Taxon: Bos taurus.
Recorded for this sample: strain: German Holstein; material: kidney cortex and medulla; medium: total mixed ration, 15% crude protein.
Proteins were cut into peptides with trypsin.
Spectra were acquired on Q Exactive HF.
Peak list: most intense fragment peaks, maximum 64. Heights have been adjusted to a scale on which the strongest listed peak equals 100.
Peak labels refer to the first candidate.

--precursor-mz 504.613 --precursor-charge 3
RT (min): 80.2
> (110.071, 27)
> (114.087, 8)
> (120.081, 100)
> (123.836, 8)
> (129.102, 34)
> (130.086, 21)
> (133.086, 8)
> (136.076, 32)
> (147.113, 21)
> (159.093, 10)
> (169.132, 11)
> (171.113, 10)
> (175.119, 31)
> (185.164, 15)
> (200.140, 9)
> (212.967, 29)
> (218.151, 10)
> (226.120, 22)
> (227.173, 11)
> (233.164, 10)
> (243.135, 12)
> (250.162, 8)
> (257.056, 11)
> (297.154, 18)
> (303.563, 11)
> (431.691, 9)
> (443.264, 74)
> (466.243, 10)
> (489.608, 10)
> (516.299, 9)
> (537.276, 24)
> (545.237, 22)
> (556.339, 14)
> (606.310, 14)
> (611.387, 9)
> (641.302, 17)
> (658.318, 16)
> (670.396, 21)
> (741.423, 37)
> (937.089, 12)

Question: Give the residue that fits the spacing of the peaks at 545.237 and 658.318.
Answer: A difference of 113.081 is observed; it matches leucine or isoleucine (L/I), residue mass 113.084.

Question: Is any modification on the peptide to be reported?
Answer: Modifications to report: none.

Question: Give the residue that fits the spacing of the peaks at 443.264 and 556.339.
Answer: The residue mass of leucine or isoleucine (L/I) is 113.084, which matches the gap of 113.075.

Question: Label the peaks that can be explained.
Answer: 147.113 = y1 | 218.151 = y2 | 443.264 = y4 | 556.339 = y5 | 670.396 = y6 | 741.423 = y7 | 545.237 = b5 | 658.318 = b6 | 129.102 = y1-H2O | 130.086 = y1-NH3 | 200.140 = y2-H2O | 641.302 = b6-NH3 | 297.154 = internal PQA

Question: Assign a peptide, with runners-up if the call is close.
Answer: MALDNLLANLPQAK
Probability: 99%
Also possible: none close

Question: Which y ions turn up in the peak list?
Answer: y1, y2, y4, y5, y6 and y7.

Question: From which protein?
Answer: GTPase-activating protein and VPS9 domain-containing protein 1 (GAPVD1, A5D794), residues 435 to 448.